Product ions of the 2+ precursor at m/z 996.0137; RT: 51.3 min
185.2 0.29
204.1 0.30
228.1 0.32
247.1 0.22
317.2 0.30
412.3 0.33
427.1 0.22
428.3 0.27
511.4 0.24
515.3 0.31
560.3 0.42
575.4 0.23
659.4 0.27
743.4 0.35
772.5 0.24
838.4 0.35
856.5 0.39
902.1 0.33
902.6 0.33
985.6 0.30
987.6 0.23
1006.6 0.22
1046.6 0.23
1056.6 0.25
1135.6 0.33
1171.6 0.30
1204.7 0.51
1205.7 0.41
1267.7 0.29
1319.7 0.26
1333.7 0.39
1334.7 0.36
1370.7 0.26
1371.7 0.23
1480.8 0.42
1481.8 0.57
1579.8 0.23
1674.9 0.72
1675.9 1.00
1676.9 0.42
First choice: GMKPEEALEAYIVNELGK
Probability correct: 99%
Alternatives: n/a
Molecular formula: C88H143N21O29S
Calculated monoisotopic mass: 1990.0081 Da
Matched intensity: 38%
Backbone bonds with an ion: 11 of 17
Organism: Nitrosopumilus maritimus
Neutral mass: 1990.013 Da
Peaks accounted for:
- y2, 204.1
- y5, 560.3
- y6, 659.4
- y7, 772.5
- y9, 1006.6
- y10, 1135.6
- y12, 1319.7
- y15, 1674.9
- y16++, 902.1
- b7, 743.4
- b8, 856.5
- b9, 985.6
- b10, 1056.6
- y4-H2O, 428.3
- a5, 515.3
- b3 or y3, 317.2

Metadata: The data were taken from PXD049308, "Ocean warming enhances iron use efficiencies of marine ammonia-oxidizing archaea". Organism: Nitrosopumilus maritimus SCM1. The sample: strain: SCM1; material: whole cells; medium: trace metal clean medium with 1 mM ammonia. Proteins were subjected to digestion with trypsin. Instrument | Orbitrap Fusion. MS2 resolution: low (0.5 m/z tolerance).